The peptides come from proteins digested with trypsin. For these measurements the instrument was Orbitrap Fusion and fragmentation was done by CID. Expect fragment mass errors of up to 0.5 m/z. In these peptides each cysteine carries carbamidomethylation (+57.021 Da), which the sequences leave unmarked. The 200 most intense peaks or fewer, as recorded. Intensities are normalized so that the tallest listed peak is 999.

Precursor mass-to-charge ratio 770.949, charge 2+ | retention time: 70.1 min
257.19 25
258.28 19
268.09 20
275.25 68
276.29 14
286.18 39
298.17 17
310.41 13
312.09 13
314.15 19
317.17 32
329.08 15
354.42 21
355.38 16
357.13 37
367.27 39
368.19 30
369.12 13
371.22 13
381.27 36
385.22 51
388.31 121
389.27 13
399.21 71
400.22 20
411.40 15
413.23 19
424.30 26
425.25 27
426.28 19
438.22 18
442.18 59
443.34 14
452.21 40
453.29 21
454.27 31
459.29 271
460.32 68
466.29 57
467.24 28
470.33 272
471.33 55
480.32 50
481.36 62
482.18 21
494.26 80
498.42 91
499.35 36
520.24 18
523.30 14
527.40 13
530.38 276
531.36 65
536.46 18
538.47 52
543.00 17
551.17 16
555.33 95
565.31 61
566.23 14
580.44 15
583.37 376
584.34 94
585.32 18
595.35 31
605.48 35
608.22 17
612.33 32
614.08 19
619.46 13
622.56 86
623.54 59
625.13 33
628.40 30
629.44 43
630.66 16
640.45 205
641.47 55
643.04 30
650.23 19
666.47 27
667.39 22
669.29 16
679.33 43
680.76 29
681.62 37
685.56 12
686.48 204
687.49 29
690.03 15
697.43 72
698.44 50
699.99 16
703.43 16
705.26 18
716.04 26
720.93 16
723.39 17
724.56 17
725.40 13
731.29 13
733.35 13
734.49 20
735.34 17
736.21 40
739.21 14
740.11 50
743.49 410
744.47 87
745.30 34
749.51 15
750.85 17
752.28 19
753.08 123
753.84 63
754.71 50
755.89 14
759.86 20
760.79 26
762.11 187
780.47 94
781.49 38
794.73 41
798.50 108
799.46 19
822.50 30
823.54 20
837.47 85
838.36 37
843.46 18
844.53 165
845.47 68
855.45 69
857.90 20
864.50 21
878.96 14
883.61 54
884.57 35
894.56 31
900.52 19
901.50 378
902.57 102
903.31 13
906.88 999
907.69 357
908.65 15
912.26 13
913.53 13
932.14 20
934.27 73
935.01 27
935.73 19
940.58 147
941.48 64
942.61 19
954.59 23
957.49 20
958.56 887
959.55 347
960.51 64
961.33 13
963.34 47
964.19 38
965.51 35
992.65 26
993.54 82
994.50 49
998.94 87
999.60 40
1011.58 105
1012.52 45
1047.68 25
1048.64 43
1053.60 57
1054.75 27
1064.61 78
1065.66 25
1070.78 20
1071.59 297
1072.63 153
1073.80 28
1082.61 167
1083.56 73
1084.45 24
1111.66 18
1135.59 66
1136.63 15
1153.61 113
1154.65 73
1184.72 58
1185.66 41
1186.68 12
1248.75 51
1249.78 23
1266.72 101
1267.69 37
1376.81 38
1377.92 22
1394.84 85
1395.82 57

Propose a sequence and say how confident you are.
GLDALLGGTGGVAALQK
Assignment confidence: very high

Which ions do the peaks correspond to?
958.56 y11, 743.49 y8, 901.50 y10, 583.37 b6, 959.55 y11 13C, 1071.59 y12, 530.38 y5, 470.33 b5, 459.29 y4, 640.45 b7, 686.48 y7, 762.11 precursor-18(2+), 1082.61 b13, 844.53 y9, 1072.63 y12 13C, 940.58 y11-18, 388.31 y3, 1153.61 b14, 798.50 b9, 1011.58 b12, 902.57 y10 13C, 1266.72 b15, 555.33 a6, 780.47 b9-18, 584.34 b6 13C, 744.47 y8 13C, 837.47 b10-18, 1394.84 b16, 993.54 b12-18, 1064.61 b13-18, 1083.56 b13 13C, 1154.65 b14 13C, 697.43 b8, 855.45 b10, 460.32 y4 13C, 845.47 y9 13C, 275.25 y2, 531.36 y5 13C, 565.31 b6-18, 1184.72 y13, 1395.82 b16 13C, 1053.60 y12-18, 641.47 b7 13C, 471.33 b5 13C, 883.61 y10-18, 1248.75 b15-18, 994.50 b12-18 13C, 1012.52 b12 13C, 629.44 y6, 1185.66 y13 13C, 452.21 b5-18, 286.18 b3, 1376.81 b16-18, 781.49 b9-18 13C, 838.36 b10-18 13C, 1267.69 b15 13C, 357.13 b4, 894.56 b11-18, 687.49 y7 13C, 1054.75 y12-18 13C, 1065.66 b13-18 13C, 257.19 y2-18, 1249.78 b15-18 13C, 1377.92 b16-18 13C, 268.09 b3-18, 799.46 b9 13C, 566.23 b6-18 13C, 389.27 y3 13C

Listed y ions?
y2, y3, y4, y5, y6, y7, y8, y9, y10, y11, y12 and y13.

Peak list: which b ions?
b3, b4, b5, b6, b7, b8, b9, b10, b12, b13, b14, b15 and b16.